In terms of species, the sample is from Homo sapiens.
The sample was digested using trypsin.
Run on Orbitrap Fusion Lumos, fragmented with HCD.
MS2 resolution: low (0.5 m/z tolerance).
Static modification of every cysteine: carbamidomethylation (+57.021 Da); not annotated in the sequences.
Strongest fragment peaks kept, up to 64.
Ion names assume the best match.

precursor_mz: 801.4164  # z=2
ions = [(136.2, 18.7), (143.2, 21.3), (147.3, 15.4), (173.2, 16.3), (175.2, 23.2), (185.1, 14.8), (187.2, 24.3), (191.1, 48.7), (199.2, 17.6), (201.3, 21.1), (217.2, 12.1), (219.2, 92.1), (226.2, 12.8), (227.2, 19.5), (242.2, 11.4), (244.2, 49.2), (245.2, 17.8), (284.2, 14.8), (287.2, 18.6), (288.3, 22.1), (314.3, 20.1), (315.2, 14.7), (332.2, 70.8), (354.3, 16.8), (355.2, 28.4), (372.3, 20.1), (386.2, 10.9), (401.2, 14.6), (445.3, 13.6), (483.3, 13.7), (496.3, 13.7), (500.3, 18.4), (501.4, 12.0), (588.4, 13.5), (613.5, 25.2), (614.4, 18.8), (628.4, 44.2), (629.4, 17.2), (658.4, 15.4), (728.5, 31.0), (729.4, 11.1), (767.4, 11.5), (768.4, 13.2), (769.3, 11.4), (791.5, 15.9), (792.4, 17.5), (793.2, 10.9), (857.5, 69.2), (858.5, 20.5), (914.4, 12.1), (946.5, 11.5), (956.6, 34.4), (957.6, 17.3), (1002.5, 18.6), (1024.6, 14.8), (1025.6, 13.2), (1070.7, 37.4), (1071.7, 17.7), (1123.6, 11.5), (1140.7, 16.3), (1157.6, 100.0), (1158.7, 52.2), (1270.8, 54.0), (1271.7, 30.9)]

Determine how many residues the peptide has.
Number of residues: 14.

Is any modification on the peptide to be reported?
No.

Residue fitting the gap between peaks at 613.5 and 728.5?
gap=115.0; residue=aspartate (D); residue mass=115.0

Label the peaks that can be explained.
1157.6 y10; 219.2 b2; 332.2 b3; 857.5 y7; 1270.8 y11; 1158.7 y10 M+1; 244.2 y2; 191.1 a2; 628.4 b6-H2O; 1070.7 y9; 956.6 y8; 728.5 y6; 1271.7 y11 M+1; 355.2 y3-NH3; 613.5 y5; 858.5 y7 M+1; 314.3 b3-H2O; 372.3 y3; 227.2 y2-NH3; 500.3 y4; 1071.7 y9 M+1; 792.4 parent-H2O^2+; 957.6 y8 M+1; 354.3 y3-H2O; 147.3 y1; 483.3 y4-NH3; 445.3 b4; 226.2 y2-H2O; 729.4 y6 M+1

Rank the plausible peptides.
SMILSNVEDLQQPK
Reliability: confident, 99%
Next best: none found

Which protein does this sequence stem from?
Cardiomyopathy-associated protein 5 (CMYA5, Q8N3K9), residues 2266 to 2279.